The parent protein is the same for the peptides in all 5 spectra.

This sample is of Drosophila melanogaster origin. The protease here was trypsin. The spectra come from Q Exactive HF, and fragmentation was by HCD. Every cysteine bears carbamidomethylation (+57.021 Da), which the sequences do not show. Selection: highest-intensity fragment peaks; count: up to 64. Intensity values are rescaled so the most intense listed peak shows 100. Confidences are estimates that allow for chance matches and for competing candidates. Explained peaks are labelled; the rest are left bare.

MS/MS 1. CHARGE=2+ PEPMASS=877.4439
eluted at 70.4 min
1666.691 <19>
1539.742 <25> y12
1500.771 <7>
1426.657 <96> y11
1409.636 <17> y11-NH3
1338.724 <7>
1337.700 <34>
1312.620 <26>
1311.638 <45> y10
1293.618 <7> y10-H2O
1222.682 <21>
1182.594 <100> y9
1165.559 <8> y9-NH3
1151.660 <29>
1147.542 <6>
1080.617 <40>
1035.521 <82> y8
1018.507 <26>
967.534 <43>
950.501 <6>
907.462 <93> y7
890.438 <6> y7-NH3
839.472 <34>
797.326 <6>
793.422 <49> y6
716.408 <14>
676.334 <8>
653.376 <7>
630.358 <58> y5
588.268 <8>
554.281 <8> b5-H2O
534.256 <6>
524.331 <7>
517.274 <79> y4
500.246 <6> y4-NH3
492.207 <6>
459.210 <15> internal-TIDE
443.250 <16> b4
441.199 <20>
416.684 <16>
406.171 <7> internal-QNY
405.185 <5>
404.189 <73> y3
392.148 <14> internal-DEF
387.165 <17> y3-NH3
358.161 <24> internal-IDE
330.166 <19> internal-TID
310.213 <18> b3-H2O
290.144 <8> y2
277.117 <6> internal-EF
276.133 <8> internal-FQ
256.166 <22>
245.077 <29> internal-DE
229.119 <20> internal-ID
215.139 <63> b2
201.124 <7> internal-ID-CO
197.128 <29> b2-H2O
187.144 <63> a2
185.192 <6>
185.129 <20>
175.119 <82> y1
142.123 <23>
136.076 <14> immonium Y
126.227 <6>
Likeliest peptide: LTIDEFQNYIINDR
Confidence: 0.99

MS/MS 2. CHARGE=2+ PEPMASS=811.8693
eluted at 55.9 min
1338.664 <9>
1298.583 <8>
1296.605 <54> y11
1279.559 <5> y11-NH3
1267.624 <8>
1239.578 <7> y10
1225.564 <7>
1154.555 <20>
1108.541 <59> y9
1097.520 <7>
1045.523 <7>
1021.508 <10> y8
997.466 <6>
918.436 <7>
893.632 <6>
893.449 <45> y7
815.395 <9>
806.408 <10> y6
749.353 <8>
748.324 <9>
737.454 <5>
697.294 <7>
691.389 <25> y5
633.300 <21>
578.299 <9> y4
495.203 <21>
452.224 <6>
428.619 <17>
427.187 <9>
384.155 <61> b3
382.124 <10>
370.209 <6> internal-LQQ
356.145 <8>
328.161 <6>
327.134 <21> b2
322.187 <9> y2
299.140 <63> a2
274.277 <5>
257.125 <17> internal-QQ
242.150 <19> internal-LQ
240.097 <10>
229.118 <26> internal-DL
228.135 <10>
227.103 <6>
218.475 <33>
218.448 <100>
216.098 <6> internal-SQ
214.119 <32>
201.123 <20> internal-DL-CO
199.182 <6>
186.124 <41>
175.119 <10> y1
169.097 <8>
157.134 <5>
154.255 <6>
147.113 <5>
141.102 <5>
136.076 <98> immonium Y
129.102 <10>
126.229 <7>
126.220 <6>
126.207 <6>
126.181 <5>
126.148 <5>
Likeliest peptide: YYGMSQSDLQQFR
Confidence: 0.99

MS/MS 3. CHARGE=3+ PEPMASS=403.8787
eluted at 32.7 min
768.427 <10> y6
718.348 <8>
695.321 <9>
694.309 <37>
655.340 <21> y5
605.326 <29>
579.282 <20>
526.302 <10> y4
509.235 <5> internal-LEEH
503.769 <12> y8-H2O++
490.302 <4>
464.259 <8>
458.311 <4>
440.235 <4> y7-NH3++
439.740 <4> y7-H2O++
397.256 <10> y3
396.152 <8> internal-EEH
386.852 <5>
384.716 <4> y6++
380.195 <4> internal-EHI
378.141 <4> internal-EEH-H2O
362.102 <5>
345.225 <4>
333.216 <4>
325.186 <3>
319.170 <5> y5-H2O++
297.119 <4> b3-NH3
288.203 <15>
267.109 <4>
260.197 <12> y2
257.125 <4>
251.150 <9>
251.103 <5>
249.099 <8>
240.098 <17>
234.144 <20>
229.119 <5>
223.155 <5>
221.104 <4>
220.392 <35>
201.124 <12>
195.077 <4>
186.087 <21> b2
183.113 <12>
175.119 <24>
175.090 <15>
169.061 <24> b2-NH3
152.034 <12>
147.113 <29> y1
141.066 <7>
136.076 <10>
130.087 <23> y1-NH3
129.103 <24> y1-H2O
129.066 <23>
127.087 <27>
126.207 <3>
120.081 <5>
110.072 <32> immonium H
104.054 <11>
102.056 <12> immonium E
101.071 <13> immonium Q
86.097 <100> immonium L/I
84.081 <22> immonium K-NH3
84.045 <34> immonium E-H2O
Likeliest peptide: GQQQLEEHIK
Confidence: 0.99

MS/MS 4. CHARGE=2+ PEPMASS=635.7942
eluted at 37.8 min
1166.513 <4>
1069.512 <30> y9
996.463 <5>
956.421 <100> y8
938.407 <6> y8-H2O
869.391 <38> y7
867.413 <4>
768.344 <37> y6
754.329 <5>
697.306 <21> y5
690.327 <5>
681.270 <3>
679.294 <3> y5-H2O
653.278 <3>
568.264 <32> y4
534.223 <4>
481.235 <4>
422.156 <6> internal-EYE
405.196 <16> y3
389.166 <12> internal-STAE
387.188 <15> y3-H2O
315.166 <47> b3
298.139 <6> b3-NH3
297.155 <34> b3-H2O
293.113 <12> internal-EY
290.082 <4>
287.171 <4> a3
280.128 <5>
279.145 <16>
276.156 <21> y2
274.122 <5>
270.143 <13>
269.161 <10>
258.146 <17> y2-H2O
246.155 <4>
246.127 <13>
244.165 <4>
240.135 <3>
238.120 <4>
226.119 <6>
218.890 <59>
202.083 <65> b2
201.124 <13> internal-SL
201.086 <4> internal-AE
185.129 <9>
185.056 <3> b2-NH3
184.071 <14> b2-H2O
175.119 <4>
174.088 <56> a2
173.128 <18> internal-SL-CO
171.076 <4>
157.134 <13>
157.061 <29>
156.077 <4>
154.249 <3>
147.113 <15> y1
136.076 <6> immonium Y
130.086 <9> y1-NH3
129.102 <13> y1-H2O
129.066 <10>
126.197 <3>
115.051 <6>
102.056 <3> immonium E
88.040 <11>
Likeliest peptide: NSLSTAEYEEK
Confidence: 0.99

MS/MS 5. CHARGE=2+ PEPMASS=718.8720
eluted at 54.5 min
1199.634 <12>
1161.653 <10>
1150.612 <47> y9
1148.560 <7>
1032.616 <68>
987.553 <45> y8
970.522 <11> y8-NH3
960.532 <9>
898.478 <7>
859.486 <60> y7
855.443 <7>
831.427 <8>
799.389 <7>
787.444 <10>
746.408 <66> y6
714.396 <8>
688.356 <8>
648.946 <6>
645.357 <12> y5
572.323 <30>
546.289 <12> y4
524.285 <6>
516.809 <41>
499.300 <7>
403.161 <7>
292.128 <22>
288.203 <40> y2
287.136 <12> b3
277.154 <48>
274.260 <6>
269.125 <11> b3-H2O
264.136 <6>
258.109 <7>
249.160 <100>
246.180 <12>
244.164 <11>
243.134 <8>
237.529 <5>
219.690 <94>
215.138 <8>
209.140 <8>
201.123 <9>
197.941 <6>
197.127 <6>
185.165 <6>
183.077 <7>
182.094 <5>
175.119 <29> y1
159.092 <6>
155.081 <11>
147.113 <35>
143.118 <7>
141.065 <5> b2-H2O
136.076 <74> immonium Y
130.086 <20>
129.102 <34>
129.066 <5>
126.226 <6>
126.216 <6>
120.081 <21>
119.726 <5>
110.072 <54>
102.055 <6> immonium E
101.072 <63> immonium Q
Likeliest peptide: ASQYQITVEELR
Confidence: 0.99

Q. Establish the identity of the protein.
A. Tiggrin (Tig, Q9VMD9).